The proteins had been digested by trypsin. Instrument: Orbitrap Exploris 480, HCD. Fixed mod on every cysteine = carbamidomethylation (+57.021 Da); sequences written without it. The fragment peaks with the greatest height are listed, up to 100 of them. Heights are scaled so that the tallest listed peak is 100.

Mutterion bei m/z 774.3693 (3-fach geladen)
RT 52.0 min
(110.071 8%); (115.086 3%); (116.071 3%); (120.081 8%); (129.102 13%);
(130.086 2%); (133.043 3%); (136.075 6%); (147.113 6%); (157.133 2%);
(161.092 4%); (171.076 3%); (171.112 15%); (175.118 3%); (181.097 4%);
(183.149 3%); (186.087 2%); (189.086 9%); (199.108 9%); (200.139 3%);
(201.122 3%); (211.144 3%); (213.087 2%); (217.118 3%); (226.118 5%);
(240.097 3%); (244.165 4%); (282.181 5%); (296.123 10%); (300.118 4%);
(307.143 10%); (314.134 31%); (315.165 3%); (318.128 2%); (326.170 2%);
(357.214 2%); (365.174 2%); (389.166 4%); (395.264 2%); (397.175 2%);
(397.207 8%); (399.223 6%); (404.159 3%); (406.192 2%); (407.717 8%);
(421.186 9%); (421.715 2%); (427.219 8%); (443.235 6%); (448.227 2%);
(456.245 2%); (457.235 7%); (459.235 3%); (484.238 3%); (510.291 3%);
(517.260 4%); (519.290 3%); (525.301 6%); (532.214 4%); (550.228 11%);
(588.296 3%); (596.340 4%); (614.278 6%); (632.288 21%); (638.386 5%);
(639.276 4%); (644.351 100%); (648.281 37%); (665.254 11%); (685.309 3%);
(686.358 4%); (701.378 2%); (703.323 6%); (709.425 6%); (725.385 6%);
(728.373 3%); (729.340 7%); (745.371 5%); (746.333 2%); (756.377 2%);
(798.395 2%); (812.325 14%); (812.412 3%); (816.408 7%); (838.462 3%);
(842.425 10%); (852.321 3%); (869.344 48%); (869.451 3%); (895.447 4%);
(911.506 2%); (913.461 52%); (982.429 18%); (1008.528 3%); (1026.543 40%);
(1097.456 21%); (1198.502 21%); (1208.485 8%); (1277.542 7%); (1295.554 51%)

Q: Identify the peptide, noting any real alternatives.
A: TSEAKDPIAIPTDLGFDENCK
P(correct): 99%

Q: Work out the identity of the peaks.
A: 120.081 -> immonium F, 129.102 -> y1-H2O, 130.086 -> y1-NH3, 133.043 -> immonium C(cam), 147.113 -> y1, 161.092 -> a2, 171.076 -> b2-H2O, 171.112 -> internal LG, 181.097 -> internal PT-H2O, 183.149 -> internal PI-CO, 189.086 -> b2, 199.108 -> internal PT, 200.139 -> internal AK, 211.144 -> internal PI, 213.087 -> internal DP, 282.181 -> internal PIA, 296.123 -> internal PTD-H2O, 300.118 -> b3-H2O, 307.143 -> y2, 314.134 -> internal PTD, 315.165 -> internal AKD, 318.128 -> b3, 326.170 -> internal DPI, 365.174 -> b7^2, 389.166 -> b4, 395.264 -> internal PIAI, 397.207 -> internal DPIA, 404.159 -> y3-NH3, 421.186 -> y3, 421.715 -> b8^2, 427.219 -> internal IPTD, 448.227 -> b9-H2O^2, 457.235 -> b9^2, 484.238 -> internal PTDLG, 517.260 -> b5, 532.214 -> y4-H2O, 550.228 -> y4, 614.278 -> b6-H2O, 632.288 -> b6, 639.276 -> y11-H2O^2, 648.281 -> y11^2, 665.254 -> y5, 729.340 -> b7, 812.325 -> y6, 842.425 -> b8, 852.321 -> y7-NH3, 869.344 -> y7, 895.447 -> b9-H2O, 913.461 -> b9, 982.429 -> y8, 1008.528 -> b10-H2O, 1026.543 -> b10, 1097.456 -> y9, 1198.502 -> y10, 1277.542 -> y11-H2O, 1295.554 -> y11

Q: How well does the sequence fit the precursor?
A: Compared with the calculated m/z (774.3704), the error amounts to -1.4 ppm.